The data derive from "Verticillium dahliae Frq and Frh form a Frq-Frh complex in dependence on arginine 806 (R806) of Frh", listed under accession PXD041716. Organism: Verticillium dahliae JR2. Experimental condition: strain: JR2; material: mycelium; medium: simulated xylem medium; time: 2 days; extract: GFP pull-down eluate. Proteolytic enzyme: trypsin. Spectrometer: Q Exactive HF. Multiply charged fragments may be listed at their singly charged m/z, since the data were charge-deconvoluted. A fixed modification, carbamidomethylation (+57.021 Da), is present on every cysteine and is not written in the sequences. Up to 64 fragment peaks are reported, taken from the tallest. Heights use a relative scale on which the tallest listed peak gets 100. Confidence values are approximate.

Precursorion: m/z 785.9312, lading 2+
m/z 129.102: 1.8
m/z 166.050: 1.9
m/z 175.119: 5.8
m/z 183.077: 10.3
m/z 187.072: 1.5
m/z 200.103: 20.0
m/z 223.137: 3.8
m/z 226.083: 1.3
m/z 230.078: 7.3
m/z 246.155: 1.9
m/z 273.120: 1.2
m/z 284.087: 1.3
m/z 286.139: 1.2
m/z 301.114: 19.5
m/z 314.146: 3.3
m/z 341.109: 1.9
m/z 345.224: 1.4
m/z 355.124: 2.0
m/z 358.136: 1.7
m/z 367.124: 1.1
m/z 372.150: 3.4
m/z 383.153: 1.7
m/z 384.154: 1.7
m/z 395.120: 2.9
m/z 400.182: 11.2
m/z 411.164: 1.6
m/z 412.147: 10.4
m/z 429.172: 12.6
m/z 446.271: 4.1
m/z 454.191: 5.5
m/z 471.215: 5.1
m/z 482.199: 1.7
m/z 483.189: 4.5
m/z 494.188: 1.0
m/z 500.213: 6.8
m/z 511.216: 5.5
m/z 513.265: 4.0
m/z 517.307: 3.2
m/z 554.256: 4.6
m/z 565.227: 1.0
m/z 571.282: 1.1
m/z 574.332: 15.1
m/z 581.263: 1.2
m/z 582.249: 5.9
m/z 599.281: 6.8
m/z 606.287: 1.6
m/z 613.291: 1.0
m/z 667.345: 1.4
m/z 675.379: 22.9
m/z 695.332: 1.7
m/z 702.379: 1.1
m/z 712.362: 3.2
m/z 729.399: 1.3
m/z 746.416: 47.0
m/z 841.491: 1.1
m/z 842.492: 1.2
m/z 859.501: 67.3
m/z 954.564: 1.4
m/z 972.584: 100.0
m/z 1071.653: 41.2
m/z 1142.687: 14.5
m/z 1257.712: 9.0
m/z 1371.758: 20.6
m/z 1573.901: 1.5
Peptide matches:
1) AQNDAVIIATGATVAR (99%)
Modified residues: none; Monoisotopic mass: 1569.8475 Da; Explained intensity: 89%; Backbone bonds with an ion: 14 of 15; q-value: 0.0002; Precursor neutral mass: 1569.848 Da
Annotated peaks:
- y10, 972.584
- y9, 859.501
- y8, 746.416
- y11, 1071.653
- y7, 675.379
- y14, 1371.758
- b2, 200.103
- internal NDA, 301.114
- y6, 574.332
- y12, 1142.687
- b4, 429.172
- internal NDAV, 400.182
- b4-NH3, 412.147
- b2-NH3, 183.077
- y13, 1257.712
- internal ND, 230.078
- b5, 500.213
- b6, 599.281
- b6-NH3, 582.249
- y1, 175.119
- b5-NH3, 483.189
- y4, 446.271
- b3, 314.146
- y5, 517.307
- b7, 712.362
- y2, 246.155
- internal QND, 358.136
- b5-H2O, 482.199
- b7-NH3, 695.332
- b4-H2O, 411.164
- internal DA, 187.072
- y10-H2O, 954.564
- y3, 345.224
- internal DAV, 286.139
- b6-H2O, 581.263
- a6, 571.282
- y9-H2O, 841.491